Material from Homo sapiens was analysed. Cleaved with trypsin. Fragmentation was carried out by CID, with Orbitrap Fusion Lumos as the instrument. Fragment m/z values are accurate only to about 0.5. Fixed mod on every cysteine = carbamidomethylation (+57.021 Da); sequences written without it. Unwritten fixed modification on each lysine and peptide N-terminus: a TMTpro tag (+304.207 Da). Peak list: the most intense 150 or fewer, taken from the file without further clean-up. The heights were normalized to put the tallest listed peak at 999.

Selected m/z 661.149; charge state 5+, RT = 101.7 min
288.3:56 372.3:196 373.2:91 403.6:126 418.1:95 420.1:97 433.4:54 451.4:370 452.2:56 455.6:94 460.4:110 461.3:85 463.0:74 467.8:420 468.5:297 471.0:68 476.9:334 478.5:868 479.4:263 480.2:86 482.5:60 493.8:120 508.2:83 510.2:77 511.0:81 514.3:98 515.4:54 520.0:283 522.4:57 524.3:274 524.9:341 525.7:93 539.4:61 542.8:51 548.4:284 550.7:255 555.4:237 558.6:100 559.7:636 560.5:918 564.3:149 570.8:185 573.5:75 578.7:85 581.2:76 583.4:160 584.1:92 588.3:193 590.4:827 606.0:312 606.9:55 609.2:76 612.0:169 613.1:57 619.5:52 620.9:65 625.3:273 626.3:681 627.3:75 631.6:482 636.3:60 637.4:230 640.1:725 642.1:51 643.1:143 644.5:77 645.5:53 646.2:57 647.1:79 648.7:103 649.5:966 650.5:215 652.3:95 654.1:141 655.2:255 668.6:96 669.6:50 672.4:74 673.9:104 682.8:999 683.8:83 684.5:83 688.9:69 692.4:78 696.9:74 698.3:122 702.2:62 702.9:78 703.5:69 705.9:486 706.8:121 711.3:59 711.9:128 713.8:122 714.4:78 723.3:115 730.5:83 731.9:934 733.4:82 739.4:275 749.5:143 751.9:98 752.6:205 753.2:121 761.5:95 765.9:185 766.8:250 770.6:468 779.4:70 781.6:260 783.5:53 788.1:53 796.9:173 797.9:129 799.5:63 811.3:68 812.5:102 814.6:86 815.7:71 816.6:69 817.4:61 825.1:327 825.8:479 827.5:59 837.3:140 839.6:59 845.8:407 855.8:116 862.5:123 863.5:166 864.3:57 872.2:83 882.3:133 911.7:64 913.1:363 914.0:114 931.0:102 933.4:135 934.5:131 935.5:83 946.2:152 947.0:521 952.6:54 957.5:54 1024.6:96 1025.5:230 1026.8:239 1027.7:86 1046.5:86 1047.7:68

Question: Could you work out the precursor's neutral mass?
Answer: M = (m/z − 1.00728) × 5 = 3300.709 Da.

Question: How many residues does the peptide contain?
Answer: The peptide has 24 residues.

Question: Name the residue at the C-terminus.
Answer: Residue: lysine (K).

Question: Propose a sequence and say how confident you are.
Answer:
- MHDYDGNNLLDGLELSTAITHVHK: 0.99

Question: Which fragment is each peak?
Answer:
mz,ion
451.4,y1
588.3,y2
606.0,y8²⁺
649.5,y9²⁺
705.9,y10²⁺
770.6,y11²⁺
855.8,y13²⁺
913.1,y14²⁺
626.3,b8²⁺
682.8,b9²⁺
825.8,b12²⁺
1046.5,b16²⁺
452.2,y1 13C

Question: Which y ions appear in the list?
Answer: y1, y2, y8, y9, y10, y11, y13 and y14.

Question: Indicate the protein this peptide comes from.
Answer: Multiple coagulation factor deficiency protein 2 (MCFD2, Q8NI22), residues 79 to 102.

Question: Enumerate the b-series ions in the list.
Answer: b8, b9, b12 and b16.